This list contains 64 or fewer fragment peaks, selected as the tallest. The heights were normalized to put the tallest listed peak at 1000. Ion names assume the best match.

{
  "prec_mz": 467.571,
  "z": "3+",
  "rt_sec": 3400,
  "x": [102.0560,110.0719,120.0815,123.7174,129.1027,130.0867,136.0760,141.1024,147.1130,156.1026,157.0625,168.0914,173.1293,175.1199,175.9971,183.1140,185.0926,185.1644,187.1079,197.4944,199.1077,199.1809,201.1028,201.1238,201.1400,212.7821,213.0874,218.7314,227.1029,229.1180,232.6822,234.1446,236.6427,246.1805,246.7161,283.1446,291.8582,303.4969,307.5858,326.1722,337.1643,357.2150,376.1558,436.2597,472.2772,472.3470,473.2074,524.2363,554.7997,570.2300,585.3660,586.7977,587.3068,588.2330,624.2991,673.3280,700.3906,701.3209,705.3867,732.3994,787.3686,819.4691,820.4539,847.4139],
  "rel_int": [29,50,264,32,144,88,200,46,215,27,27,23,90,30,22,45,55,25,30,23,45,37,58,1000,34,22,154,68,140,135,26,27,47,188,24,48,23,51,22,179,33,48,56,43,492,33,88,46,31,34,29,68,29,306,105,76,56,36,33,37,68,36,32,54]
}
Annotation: 102.0560 = imm. E; 129.1027 = y1-H2O; 130.0867 = y1-NH3; 147.1130 = y1; 185.0926 = int PD-CO; 199.1077 = int PE-CO; 201.1238 = a2; 213.0874 = int PD; 227.1029 = int PE; 229.1180 = b2; 236.6427 = y4²⁺; 246.1805 = y2; 326.1722 = b3; 357.2150 = y3-H2O; 376.1558 = int DLM(+15.99); 472.2772 = y4; 473.2074 = int PDLM(+15.99); 554.7997 = y10-CH4SO²⁺; 585.3660 = y5; 586.7977 = y10²⁺; 588.2330 = int PDLM(+15.99)D; 673.3280 = a6; 700.3906 = y6; 701.3209 = b6; 847.4139 = y7
Best match: DLPDLM(+15.99)DIPEVK
Confidence: 99%
Molecular formula: C61H101N13O22S
Share of listed intensity explained: 66%
Protein: LD24679p (Ar5, Q9VHX4)
Taxon: Drosophila melanogaster

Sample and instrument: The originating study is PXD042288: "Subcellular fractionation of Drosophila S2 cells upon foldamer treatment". The sample was obtained from Drosophila melanogaster. Recorded for this sample: material: cultured cells; medium: Schneider's Drosophila medium; time: 48 h. Proteins were proteolysed with trypsin. These are HCD spectra acquired on Q Exactive HF.